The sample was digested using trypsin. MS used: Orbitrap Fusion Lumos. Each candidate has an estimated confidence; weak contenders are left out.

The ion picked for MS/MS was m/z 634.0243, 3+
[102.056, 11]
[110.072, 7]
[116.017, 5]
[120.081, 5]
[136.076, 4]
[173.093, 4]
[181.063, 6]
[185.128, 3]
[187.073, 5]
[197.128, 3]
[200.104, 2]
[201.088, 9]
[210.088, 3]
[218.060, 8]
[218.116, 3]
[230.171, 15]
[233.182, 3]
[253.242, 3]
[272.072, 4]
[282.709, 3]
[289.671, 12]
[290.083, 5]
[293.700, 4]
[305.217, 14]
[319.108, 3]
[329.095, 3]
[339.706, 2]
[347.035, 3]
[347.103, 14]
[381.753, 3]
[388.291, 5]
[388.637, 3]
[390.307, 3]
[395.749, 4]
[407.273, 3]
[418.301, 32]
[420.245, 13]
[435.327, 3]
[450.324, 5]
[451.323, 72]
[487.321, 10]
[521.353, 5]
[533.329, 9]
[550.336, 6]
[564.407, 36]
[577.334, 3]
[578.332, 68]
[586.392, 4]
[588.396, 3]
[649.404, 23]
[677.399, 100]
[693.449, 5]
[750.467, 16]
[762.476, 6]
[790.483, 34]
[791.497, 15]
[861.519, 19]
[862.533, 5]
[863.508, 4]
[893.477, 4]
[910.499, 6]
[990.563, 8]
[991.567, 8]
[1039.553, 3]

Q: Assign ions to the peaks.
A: imm. E 102.06, int. AE-CO 173.09, int. IA 185.13, int. GE 187.07, int. AE 201.09, int. C(+57.02)G 218.06, int. EC(+57.02)-H2O 272.07, y2++ 282.71, int. EC(+57.02) 290.08, intact tag 305.22, int. EC(+57.02)G-H2O 329.10, int. EC(+57.02)G 347.10, a1 390.31, b1 418.30, y1 451.32, a2 550.34, y2 564.41, b2 578.33, a3 649.40, b3 677.40, y3 693.45, y4 750.47, b4 790.48, b5 861.52, y5-NH3 893.48, y5 910.50, b6 990.56, b6 M+1 991.57, y6 1039.55

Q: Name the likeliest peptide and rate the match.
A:
  (+304.21)-LC(+57.02)VIAEC(+57.02)GELK(+304.21) (99%)

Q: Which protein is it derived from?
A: Peptidyl-prolyl cis-trans isomerase D (Ppid, Q9CR16), residues 175 to 185.

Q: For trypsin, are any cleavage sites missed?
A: There are none.

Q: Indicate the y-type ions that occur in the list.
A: y1, y2, y3, y4, y5 and y6.